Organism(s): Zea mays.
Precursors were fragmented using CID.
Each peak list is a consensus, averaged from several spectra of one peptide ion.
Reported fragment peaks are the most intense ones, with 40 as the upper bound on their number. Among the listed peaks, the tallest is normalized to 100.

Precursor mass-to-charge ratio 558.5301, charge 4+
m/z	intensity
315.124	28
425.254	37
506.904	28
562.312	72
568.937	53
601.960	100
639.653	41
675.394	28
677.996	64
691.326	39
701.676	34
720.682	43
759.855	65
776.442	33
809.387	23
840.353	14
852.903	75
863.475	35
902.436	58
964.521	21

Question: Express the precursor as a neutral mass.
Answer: 2230.091 Da, where the mass equals 4 times (m/z − 1.00728).

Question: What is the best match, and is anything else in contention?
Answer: AGADIVSVHC(+57.02)EQTSTIHLHR (0.99)

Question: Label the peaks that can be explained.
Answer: [(601.96, "y15+++"), (852.90, "y14++"), (562.31, "y4"), (759.86, "y12++"), (678.00, "y17+++"), (902.44, "y15++"), (568.94, "y14+++"), (720.68, "y19+++"), (639.65, "y16+++"), (691.33, "y11++"), (425.25, "y3"), (863.48, "y7"), (701.68, "y18+++"), (776.44, "y6"), (315.12, "b4"), (506.90, "y12+++"), (675.39, "y5"), (809.39, "y13++"), (964.52, "y8")]

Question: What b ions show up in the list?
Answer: b4.

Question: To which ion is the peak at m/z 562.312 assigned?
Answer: You are looking at y4 at m/z 562.312, which corresponds to the last 4 residues (HLHR), charge 1+.

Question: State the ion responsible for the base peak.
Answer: The m/z 601.960 peak is y15+++, meaning the last 15 residues (VSVHCEQTSTIHLHR), charge 3+.